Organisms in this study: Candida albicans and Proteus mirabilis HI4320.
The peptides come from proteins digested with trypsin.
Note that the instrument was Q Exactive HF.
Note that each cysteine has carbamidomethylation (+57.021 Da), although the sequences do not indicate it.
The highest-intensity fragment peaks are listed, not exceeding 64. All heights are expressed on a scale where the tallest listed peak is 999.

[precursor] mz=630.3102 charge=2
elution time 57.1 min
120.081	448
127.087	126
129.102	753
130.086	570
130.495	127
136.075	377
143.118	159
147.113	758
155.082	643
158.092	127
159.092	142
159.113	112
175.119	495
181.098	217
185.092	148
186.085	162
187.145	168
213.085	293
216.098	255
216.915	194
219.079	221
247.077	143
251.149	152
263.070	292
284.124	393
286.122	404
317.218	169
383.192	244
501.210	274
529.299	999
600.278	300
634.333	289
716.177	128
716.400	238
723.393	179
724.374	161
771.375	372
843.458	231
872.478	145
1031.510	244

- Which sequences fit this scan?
  1. MPGMSQVPDAVK (firm, 99%)

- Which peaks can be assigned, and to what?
  147.113: y1, 317.218: y3, 529.299: y5, 843.458: y8, 1031.510: y10, 286.122: b3, 129.102: y1-18, 130.086: y1-17, 284.124: internal PDA, 383.192: internal VPDA, 501.210: internal PGMSQ, 600.278: internal PGMSQV

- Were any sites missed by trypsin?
  Zero.

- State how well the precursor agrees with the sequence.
  The m/z should be 630.3098 in theory, so the error is +0.7 ppm.